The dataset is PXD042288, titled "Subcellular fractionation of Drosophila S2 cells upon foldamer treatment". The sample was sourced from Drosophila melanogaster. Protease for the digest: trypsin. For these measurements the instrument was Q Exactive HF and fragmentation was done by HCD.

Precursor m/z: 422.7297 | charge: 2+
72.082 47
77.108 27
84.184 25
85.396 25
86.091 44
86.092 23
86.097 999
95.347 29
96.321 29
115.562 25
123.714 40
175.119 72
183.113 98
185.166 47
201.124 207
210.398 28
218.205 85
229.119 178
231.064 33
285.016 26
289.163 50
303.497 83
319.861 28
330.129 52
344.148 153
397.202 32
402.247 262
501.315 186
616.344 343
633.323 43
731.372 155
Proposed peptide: LDDVINR [99%]
Mods: none
Formula: C35H61N11O13
Precursor mass error: -0.2 ppm
Source protein: GH23390p (Dmel\CG6028, Q95SI7)
Position in protein: 233-239
Protein's organism: Drosophila melanogaster
Measured neutral mass: 843.445 Da
Order not shown by the fragments: none
Ion assignments:
  175.119 y1
  289.163 y2
  402.247 y3
  501.315 y4
  616.344 y5
  731.372 y6
  229.119 b2
  344.148 b3
  201.124 a2
  231.064 int(DD)
  330.129 int(DDV)
  72.082 immonium V
  86.097 immonium L/I